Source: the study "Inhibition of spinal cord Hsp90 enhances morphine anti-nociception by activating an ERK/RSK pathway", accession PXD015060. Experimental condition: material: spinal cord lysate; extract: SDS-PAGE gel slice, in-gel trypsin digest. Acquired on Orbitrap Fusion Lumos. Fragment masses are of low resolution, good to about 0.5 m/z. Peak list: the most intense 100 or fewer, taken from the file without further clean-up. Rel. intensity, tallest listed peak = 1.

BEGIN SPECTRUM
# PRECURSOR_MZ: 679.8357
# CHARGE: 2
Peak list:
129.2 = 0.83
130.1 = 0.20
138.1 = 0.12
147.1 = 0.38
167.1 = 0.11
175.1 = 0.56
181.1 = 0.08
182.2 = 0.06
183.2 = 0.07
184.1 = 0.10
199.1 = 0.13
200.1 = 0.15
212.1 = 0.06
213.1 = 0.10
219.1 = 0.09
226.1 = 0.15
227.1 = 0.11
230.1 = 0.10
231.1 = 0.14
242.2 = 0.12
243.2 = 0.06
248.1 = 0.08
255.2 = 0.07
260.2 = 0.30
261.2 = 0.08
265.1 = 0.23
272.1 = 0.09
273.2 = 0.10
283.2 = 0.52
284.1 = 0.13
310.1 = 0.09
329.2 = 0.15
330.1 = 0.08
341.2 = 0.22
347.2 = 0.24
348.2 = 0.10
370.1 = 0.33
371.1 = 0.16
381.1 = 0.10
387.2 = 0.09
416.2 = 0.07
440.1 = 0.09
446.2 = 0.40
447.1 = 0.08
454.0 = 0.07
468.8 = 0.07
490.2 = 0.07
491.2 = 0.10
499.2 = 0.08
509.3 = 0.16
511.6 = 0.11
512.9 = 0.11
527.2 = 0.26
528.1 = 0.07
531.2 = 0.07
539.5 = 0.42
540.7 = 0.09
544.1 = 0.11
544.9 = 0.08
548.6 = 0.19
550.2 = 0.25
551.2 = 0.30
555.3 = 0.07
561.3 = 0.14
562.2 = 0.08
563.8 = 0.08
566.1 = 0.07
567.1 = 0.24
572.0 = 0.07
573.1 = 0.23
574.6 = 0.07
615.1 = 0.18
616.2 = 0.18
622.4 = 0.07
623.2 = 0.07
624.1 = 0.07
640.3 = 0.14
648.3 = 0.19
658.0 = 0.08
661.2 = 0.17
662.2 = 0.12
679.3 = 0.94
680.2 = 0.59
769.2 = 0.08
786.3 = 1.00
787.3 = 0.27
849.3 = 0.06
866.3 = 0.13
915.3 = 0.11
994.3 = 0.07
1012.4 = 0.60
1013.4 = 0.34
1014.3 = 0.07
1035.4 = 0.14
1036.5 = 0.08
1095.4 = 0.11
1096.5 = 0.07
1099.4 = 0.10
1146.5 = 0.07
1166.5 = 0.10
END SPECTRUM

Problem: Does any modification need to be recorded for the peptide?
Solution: Yes, the peptide carries oxidation on M3.

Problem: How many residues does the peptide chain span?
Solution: Its length is 12 residues.

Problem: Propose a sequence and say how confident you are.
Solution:
* KAM(ox)PEPQDGELK - very high, 99%

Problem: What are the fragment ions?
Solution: 129.2 (y1-H2O), 147.1 (y1), 183.2 (b2-NH3), 200.1 (b2), 242.2 (y2-H2O), 260.2 (y2), 347.2 (b3), 416.2 (a4), 446.2 (y4), 447.1 (y4 isotope), 555.3 (b5-H2O), 561.3 (y5), 573.1 (b5), 786.3 (y7), 787.3 (y7 isotope), 915.3 (y8), 1012.4 (y9), 1013.4 (y9 isotope), 1099.4 (b10)

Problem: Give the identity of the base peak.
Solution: Ion y7 is the peak at m/z 786.3: the last 7 residues (PQDGELK), charge 1+.

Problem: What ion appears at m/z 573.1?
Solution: m/z: 573.1 | Ion: b5 | Description: the first 5 residues (KAMPE), charge 1+